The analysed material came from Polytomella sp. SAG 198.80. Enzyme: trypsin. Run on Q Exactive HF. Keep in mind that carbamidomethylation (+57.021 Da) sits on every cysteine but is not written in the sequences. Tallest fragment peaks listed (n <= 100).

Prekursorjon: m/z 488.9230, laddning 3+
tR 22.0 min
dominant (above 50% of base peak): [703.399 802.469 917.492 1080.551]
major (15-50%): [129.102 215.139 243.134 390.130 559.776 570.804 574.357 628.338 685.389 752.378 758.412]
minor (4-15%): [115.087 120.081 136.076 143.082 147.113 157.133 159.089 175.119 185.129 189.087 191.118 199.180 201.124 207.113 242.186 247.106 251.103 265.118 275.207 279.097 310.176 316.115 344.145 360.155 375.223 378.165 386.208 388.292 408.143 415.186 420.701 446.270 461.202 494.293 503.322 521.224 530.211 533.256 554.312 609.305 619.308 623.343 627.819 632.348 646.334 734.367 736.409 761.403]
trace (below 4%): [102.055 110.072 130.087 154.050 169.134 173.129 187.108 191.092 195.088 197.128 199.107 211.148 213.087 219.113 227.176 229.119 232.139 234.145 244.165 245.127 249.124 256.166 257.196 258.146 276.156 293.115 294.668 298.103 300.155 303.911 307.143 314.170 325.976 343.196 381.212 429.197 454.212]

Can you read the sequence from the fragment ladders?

Charge 3+ and m/z 488.9230 put the neutral mass of the precursor at 1463.747 Da.

From the C-terminus, the y series, with water plus one proton (19.018) as its origin:
y1 147.113: +128.095 = K
y2 275.207: +128.094 = K
y3 388.292: +113.085 = L/I
y4 503.322: +115.030 = D
y5 574.357: +71.035 = A
y6 703.399: +129.042 = E
y7 802.469: +99.070 = V
y8 917.492: +115.023 = D
y9 1080.551: +163.059 = Y
The whole peptide (MH+) lies 384.20 above the last y ion, matching a gap (residues unknown)

b ions: N-terminus first, starting mass one proton (1.007):
b2 143.082: +142.075 = a gap consistent with A + A
b3 256.166: +113.084 = L/I

b 256.166 plus y 1080.551 differs from the neutral mass plus two protons by 129.04 = E

What the steps support is {142.075}LEYDVEADLKK; they leave the rest open. I and L are not distinguished.

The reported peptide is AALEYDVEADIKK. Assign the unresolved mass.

The gap of 142.075 is AA, calculated 142.074.
The peptide's calculated mass is 1463.751 Da.

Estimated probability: 0.99
Identified fragments: 1080.551: y9, 917.492: y8, 703.399: y6, 802.469: y7, 574.357: y5, 215.139: int(LE-CO), 243.134: int(LE), 129.102: y1-H2O, 685.389: y6-H2O, 390.130: int(EYD-H2O), 388.292: y3, 136.076: immonium Y, 147.113: y1, 265.118: int(EY-CO), 503.322: y4, 316.115: int(EAD), 378.165: int(YDV), 115.087: a2, 279.097: int(YD), 408.143: int(EYD), 521.224: int(LEYD), 143.082: b2, 275.207: y2, 157.133: int(AL-CO), 242.186: int(IK), 344.145: int(DVE), 201.124: int(VE-CO), 251.103: int(YD-CO), 185.129: int(AL), 130.087: y1-NH3, 256.166: b3, 429.197: int(EADI), 229.119: int(VE), 257.196: y2-H2O, 298.103: int(EAD-H2O), 314.170: int(ALE), 102.055: immonium E, 300.155: int(VEA), 343.196: y6-H2O^2+, 293.115: int(EY)